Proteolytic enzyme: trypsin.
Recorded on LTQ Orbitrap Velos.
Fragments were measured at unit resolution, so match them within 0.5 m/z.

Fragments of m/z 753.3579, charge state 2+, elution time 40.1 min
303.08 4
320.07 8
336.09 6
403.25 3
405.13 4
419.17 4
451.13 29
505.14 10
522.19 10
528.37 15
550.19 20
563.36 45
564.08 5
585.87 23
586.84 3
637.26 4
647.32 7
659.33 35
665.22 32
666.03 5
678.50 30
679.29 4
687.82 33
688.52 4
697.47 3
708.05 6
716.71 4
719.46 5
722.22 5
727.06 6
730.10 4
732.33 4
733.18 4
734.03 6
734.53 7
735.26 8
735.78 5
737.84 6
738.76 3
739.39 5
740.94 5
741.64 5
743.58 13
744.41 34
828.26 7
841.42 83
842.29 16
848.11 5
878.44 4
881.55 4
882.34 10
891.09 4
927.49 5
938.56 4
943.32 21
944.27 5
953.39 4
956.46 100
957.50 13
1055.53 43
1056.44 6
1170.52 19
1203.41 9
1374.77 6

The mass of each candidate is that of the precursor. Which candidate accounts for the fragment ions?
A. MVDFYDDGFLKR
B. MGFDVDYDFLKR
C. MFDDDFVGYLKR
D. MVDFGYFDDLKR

B, i.e. MGFDVDYDFLKR.

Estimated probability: 0.99
Explained peaks:
- y_2, 303.08
- b_3, 336.09
- b_4, 451.13
- a_5, 522.19
- y_8^2, 528.37
- b_5, 550.19
- y_4, 563.36
- y_9^2, 585.87
- a_6, 637.26
- b_6-H2O, 647.32
- y_10^2, 659.33
- b_6, 665.22
- b_6 isotope, 666.03
- y_5, 678.50
- y_11^2, 687.82
- precursor-H2O^2, 744.41
- b_7, 828.26
- y_6, 841.42
- y_6 isotope, 842.29
- y_7-H2O, 938.56
- b_8, 943.32
- b_8 isotope, 944.27
- y_7, 956.46
- y_7 isotope, 957.50
- y_8, 1055.53
- y_8 isotope, 1056.44
- y_9, 1170.52
- b_10, 1203.41
- y_11, 1374.77